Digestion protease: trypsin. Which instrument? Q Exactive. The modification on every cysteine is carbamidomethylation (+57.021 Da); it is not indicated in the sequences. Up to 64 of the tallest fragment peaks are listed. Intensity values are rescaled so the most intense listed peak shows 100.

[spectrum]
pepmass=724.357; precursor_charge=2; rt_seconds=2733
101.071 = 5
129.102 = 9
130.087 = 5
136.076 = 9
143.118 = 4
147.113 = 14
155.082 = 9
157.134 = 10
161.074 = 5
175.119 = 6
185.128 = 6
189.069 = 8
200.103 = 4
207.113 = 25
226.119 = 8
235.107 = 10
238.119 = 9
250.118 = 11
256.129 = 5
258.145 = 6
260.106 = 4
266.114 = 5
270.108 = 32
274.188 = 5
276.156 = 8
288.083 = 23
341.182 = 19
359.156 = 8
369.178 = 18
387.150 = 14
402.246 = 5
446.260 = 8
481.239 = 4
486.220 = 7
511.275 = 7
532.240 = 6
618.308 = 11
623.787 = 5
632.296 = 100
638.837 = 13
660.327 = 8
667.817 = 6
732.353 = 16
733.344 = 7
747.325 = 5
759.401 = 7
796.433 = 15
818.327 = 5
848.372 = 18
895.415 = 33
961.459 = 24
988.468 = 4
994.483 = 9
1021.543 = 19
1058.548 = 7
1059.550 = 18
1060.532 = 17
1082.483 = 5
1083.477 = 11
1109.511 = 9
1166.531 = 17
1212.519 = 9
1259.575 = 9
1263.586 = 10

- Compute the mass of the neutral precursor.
  It is 1446.699 Da, since (m/z − 1.00728) × 2 gives that value.

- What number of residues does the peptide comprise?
  Length: 14 residues.

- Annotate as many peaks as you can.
  * 129.102 = y1-18
* 130.087 = y1-17
* 136.076 = Imm-Y
* 147.113 = y1
* 157.134 = a2
* 185.128 = b2
* 226.119 = int. APG
* 258.145 = y2-18
* 270.108 = int. PGD
* 276.156 = y2
* 369.178 = int. PGDV
* 446.260 = y4
* 532.240 = int. PGDVY
* 618.308 = y6
* 623.787 = y12-17^2+
* 632.296 = y12^2+
* 667.817 = y13^2+
* 732.353 = y7
* 895.415 = y8
* 994.483 = y9
* 1109.511 = y10
* 1166.531 = y11
* 1263.586 = y12

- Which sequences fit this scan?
  LAPGDVYNGDAVEK
Confidence in the match: secure, 99%
Alternative assignments: n/a